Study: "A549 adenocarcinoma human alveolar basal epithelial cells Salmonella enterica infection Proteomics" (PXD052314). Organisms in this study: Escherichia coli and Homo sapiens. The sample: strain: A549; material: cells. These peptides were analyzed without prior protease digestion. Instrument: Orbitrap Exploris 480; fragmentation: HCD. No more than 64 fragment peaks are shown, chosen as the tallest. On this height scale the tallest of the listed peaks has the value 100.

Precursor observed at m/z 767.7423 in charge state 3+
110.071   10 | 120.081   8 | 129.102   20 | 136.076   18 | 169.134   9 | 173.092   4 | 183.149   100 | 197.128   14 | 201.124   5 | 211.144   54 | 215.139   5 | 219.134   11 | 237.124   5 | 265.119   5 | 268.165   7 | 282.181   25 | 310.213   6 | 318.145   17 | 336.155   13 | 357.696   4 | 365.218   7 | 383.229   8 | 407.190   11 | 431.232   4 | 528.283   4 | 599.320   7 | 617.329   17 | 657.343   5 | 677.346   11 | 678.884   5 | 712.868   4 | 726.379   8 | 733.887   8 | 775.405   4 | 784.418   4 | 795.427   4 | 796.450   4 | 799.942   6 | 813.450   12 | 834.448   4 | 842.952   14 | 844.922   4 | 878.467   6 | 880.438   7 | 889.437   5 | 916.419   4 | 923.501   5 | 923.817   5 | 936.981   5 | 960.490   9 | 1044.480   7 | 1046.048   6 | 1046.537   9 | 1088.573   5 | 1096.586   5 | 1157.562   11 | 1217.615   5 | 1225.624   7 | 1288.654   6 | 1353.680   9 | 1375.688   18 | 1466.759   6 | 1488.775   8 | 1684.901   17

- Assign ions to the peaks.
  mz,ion
183.149,a2
211.144,b2
282.181,b3
1375.688,y12
136.076,Imm-Y
318.145,internal ATY-H2O
1684.901,y15
617.329,b6
842.952,y15++
197.128,internal PV
336.155,internal ATY
813.450,b8
219.134,y2
407.190,internal ATYA
110.071,Imm-H
169.134,internal PV-CO
726.379,y6
383.229,b4
1488.775,y13
599.320,b6-H2O
365.218,b4-H2O
268.165,internal APV
310.213,internal PVI
878.467,y16++
1046.048,y19++
1288.654,y11
265.119,internal TY
201.124,y2-H2O
1088.573,y9
215.139,internal LT
237.124,internal TY-CO
1217.615,y10
889.437,y7
528.283,b5-H2O
431.232,internal YAPV
173.092,internal AT

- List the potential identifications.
  PLATYAPVISAEKAYHEQLTV, probability 99%

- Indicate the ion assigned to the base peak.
  Identity of m/z 183.149: a2 - the first 2 residues (PL), charge 1+, minus CO.